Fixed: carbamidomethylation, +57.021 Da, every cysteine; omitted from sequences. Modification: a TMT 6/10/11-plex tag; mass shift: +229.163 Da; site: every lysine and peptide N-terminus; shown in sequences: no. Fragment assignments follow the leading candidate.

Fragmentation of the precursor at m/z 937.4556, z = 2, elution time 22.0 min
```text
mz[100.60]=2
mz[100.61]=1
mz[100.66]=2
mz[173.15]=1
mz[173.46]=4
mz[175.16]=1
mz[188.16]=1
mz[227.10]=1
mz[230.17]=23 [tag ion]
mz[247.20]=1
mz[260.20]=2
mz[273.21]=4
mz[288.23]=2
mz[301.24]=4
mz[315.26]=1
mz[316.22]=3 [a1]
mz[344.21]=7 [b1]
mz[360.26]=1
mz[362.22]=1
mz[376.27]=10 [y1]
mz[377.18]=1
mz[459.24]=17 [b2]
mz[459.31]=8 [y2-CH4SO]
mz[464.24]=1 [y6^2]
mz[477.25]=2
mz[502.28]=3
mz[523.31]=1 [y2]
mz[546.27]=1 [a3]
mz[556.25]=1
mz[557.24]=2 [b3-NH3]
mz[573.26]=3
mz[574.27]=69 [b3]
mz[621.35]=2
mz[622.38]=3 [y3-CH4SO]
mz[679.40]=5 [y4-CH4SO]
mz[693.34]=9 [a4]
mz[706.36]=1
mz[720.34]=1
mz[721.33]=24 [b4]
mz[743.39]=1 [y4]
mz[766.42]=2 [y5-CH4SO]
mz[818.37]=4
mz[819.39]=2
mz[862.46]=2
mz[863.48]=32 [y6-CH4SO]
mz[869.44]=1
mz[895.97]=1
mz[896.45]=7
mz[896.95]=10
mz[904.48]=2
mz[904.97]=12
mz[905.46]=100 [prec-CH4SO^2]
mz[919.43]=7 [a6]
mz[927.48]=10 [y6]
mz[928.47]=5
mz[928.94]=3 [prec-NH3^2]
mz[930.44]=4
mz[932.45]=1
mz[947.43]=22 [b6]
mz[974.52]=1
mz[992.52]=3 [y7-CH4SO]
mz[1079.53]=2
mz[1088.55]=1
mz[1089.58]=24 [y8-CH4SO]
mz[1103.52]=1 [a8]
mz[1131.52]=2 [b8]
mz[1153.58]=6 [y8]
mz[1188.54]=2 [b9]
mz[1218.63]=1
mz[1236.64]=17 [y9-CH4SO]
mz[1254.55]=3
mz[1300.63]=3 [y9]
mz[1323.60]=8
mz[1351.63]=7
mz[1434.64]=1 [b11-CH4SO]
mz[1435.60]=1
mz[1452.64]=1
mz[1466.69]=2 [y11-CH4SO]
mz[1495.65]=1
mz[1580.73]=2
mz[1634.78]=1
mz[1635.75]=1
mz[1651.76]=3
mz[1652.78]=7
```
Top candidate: NDDFPEPSGYM[+15.9949]K, 0.99
Mods: oxidation on M11
Formula: C77[13C]8H126N16[15N]2O27S
Error: -0.2 ppm
Intensity explained: 76%
Backbone bonds with an ion: 9 of 11
Order taken from the database: P5-E6, P7-S8

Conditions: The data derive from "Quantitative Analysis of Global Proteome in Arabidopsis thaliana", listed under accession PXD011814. Species of origin: Arabidopsis thaliana. Conditions of this sample: material: seedling. Cleaved with trypsin. Precursors were fragmented using HCD; instrument: Q Exactive.